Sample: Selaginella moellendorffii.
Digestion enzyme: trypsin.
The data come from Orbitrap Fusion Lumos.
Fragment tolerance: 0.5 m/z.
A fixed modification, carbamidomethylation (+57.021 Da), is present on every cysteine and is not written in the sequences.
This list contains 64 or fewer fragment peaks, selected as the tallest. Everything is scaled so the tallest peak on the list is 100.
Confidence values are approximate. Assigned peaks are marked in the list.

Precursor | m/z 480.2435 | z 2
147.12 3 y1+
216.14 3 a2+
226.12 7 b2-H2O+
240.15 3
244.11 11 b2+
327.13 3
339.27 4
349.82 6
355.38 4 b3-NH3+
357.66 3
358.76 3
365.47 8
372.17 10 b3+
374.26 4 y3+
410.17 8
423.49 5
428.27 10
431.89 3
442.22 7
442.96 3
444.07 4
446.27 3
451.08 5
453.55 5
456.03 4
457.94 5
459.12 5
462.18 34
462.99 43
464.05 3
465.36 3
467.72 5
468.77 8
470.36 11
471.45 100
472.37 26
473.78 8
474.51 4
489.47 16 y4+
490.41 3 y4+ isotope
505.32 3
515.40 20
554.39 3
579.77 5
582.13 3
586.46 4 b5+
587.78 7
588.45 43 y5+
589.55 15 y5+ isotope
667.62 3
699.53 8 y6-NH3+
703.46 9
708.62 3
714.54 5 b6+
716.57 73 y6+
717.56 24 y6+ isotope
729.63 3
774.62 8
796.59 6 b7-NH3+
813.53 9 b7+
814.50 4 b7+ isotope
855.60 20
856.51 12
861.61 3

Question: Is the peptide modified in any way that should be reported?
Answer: No, none to report.

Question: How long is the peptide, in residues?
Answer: Peptide length = 8 residues.

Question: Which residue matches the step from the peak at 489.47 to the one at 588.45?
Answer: The step is 98.98; valine (V) has residue mass 99.07 and matches it.

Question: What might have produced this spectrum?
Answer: NEQVDQVK
Confidence: 0.99
Other candidates: none

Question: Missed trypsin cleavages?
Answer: Missed sites: 0.

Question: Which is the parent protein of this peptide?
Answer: Single-stranded DNA binding protein Ssb-like OB fold domain-containing protein (SELMODRAFT_159151, D8RNU9), residues 69 to 76.